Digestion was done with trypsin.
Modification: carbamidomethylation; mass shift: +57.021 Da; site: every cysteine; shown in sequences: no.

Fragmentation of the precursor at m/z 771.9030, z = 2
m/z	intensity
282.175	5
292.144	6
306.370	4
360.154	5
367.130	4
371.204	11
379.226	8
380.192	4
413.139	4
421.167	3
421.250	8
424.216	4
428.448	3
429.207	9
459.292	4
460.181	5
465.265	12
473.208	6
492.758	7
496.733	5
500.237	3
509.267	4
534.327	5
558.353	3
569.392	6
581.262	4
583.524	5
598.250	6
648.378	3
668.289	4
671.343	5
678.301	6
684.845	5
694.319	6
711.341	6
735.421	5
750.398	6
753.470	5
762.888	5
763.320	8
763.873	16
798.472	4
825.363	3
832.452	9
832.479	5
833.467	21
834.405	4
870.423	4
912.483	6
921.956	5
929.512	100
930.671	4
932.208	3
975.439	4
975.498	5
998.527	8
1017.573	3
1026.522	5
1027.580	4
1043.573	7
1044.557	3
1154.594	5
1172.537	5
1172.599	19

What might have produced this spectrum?
ALWENPPSNIVFR (prob. 99%)

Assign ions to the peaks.
421.250 y3; 534.327 y4; 648.378 y5; 735.421 y6; 832.479 y7; 929.512 y8; 465.265 y8²⁺; 1043.573 y9; 1172.599 y10; 371.204 b3; 711.341 b6; 912.483 y8-NH3; 1026.522 y9-NH3; 1154.594 y10-H2O; 671.343 y11-NH3²⁺; 694.319 b6-NH3; 762.888 prec-H2O²⁺; 509.267 int PPSNI

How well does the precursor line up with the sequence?
By calculation the m/z is 771.9068, which means an error of -4.9 ppm.

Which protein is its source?
Zona pellucida sperm-binding protein 2 (Zp2, P20239), residues 436 to 448.

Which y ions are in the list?
y3, y4, y5, y6, y7, y8, y9 and y10.